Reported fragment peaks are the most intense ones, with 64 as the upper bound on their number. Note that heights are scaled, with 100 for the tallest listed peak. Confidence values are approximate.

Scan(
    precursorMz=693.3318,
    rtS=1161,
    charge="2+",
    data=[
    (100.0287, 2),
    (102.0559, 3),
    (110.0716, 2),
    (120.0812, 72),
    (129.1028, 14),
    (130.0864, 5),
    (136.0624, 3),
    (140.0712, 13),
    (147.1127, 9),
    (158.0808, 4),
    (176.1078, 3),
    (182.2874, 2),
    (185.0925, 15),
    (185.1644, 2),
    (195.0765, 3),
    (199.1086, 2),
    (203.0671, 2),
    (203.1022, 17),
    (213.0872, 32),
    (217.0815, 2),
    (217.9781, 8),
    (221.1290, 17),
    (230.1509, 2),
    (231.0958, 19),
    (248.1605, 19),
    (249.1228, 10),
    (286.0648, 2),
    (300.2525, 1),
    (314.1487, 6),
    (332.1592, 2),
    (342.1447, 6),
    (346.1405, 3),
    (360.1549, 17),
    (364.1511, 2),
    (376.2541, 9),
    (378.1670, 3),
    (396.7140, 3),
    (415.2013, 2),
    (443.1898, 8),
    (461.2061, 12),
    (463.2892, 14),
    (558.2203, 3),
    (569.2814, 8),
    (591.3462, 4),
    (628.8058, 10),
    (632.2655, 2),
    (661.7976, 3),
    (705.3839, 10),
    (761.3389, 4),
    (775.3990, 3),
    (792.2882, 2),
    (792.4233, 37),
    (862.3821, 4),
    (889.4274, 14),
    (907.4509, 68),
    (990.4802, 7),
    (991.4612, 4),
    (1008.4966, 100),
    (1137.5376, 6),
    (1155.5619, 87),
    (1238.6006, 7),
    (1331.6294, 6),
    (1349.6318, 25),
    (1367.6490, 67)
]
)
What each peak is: y1 +K (147.1127), y2 +T (248.1605), y3 +K (376.2541), y4 +S (463.2892), y5 +Q (591.3462), y6 +N (705.3839), y7 +S (792.4233), y7++ (396.7140), y8 +D (907.4509), y9 +T (1008.4966), y10 +F (1155.5619), y11++ +T (628.8058), b2 +ET (231.0958), b3 +F (378.1670), y1-H2O (129.1028), y1-NH3 (130.0864), y2-H2O (230.1509), y7-NH3 (775.3990), y8-H2O (889.4274), y9-H2O (990.4802), y9-NH3 (991.4612), y10-H2O (1137.5376), y10-H2O++ (569.2814), y11-H2O (1238.6006), b2-H2O (213.0872), b3-H2O (360.1549), b4-H2O (461.2061), a1 (102.0559), a2 (203.1022), internal DS (203.0671), internal TD (217.0815), internal TF-CO (221.1290), internal TF (249.1228), internal FTD-H2O (346.1405), internal FTD (364.1511), F immonium (120.0812)
Ranked matches:
* ETFTDSNQSKTK, probability 99%
Theoretical neutral mass: 1384.6470 Da
Matched intensity: 76%
Bonds covered: 11 of 11
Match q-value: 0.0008
Species: Homo sapiens
Precursor neutral mass: 1384.649 Da
Residues whose order the peaks leave open: none

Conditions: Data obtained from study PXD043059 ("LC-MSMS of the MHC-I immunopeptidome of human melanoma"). Species: Homo sapiens. Conditions of this sample: extract: MHC class I immunoprecipitated peptides. Enzyme: none (no digestion step). Data were collected on orbitrap.